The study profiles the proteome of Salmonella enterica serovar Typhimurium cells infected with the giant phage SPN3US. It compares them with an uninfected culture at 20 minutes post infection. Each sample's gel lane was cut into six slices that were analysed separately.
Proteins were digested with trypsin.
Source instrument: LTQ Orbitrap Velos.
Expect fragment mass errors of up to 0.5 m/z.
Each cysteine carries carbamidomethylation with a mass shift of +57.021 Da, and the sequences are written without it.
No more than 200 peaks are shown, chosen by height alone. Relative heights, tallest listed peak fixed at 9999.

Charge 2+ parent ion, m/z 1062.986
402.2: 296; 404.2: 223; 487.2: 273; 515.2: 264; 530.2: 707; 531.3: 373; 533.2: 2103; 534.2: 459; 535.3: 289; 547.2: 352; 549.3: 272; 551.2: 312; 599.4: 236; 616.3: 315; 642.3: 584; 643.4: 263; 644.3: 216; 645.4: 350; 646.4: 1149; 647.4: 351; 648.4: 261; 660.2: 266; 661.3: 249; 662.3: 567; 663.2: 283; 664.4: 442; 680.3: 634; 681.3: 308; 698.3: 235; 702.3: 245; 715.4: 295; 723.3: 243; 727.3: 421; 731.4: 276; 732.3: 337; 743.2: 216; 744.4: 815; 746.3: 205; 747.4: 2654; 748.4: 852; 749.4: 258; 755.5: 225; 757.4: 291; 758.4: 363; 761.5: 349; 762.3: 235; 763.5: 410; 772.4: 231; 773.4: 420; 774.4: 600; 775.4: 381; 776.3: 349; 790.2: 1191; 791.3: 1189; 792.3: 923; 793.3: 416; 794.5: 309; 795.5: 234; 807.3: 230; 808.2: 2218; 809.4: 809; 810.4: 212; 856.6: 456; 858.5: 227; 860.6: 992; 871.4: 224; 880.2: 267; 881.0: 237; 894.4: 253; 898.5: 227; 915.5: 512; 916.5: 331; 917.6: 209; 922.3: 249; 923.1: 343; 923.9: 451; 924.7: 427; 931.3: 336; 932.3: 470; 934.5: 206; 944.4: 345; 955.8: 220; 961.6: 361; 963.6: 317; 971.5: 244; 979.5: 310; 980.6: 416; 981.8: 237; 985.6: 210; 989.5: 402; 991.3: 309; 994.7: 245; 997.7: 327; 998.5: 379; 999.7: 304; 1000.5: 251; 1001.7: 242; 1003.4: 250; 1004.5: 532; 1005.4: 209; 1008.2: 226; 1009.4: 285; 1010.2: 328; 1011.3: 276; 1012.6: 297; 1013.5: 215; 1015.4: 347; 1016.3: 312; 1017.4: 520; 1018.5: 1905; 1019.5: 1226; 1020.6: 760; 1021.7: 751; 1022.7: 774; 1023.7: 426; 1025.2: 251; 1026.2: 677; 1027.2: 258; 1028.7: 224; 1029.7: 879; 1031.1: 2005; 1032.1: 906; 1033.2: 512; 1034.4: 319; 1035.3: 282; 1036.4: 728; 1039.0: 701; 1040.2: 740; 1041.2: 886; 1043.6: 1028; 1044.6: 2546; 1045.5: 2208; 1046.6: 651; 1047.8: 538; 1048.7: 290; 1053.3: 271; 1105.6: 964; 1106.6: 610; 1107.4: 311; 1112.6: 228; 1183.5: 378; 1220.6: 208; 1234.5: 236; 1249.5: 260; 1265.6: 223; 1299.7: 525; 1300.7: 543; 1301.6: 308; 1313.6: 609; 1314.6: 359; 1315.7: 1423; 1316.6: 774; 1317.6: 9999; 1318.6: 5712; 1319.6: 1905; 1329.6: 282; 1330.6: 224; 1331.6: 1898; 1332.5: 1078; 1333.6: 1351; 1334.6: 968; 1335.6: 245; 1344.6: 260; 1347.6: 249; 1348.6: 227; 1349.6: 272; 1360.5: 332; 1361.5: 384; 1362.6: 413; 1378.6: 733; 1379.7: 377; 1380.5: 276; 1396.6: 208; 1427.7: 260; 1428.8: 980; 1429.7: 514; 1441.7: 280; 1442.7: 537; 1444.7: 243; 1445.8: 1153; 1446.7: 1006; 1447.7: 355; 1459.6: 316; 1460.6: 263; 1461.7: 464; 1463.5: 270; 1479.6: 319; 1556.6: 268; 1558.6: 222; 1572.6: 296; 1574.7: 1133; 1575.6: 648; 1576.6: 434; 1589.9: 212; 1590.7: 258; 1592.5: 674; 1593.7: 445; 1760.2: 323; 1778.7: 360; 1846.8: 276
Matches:
1. M[Oxidation]MSGQEQPDSGTITLGETVK, probability 85%
2. MM[Oxidation]SGQEQPDSGTITLGETVK, probability 10%
The doubt is over which residue is modified.
Modified residues: oxidation on M1 | Chemical formula: C86H145N23O35S2 | Monoisotopic mass: 2123.9715 Da | Explained intensity: 36% | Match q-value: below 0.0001 | Measured neutral mass: 2123.957 Da | Order taken from the database: M1-M2, S3-Q5, G16-E17, T18-K20
Identified fragments, taking the likeliest candidate: y5 = 533.2; y6 = 646.4; y7 = 747.4; y8 = 860.6; y9 = 961.6; y10 = 1018.5; y11 = 1105.6; y12 = 1220.6; y13 = 1317.6; y14 = 1445.8; y15 = 1574.7; y18 = 1846.8; b5 = 551.2; b6 = 680.3; b7 = 808.2; b13 = 1378.6; b14 = 1479.6; b15 = 1592.5; b17 = 1778.7; y5-H2O = 515.2; y14-H2O = 1427.7; b7-H2O = 790.2; b13-H2O = 1360.5; b13-NH3 = 1361.5; y6 13C = 647.4; b6 13C = 681.3; y7 13C = 748.4; b7 13C = 809.4; y10 13C = 1019.5; y11 13C = 1106.6; y13 13C = 1318.6; b13 13C = 1379.7; y14 13C = 1446.7; b15 13C = 1593.7